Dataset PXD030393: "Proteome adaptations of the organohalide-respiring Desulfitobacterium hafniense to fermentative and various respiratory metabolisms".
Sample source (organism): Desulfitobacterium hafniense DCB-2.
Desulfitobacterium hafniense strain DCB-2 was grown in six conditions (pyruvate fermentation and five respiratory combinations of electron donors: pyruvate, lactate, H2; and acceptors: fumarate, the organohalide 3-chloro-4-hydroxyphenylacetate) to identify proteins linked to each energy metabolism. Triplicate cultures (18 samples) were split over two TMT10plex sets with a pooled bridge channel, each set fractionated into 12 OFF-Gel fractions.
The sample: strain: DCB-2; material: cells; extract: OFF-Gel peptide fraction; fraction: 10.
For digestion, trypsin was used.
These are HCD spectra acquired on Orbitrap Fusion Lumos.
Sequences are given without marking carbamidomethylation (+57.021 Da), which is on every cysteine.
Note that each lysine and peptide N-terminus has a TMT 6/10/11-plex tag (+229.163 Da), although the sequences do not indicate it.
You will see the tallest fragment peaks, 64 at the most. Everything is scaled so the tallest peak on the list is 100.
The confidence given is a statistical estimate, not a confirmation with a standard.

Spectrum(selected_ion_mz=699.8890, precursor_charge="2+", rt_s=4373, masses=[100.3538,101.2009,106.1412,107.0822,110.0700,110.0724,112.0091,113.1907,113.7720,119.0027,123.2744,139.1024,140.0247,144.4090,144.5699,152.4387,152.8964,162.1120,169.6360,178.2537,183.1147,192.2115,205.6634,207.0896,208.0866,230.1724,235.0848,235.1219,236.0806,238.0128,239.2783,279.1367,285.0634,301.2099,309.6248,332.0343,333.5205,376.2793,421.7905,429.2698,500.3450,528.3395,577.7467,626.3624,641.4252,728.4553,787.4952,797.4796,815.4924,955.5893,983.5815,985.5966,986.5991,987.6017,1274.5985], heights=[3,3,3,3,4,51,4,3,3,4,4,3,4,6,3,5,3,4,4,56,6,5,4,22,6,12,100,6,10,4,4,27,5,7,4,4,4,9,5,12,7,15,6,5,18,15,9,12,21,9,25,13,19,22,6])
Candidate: AQVLSSPAHPY (prob. 99%)
Mods: only the fixed ones | Calculated mass: 1397.7506 Da | Bonds covered: 8 of 10 | Protein's organism: Desulfitobacterium hafniense | Neutral mass: 1397.763 Da | Specificity: one end was not made by the enzyme | Stretches of unproven order: P7-A8, P10-Y11
Annotated peaks:
110.07  imm H
230.17  whole tag
279.14  y2+
301.21  b1+
429.27  b2+
500.35  a3+
528.34  b3+
641.43  b4+
728.46  b5+
787.50  a6+
797.48  b6-H2O+
815.49  b6+
955.59  a8+
983.58  b8+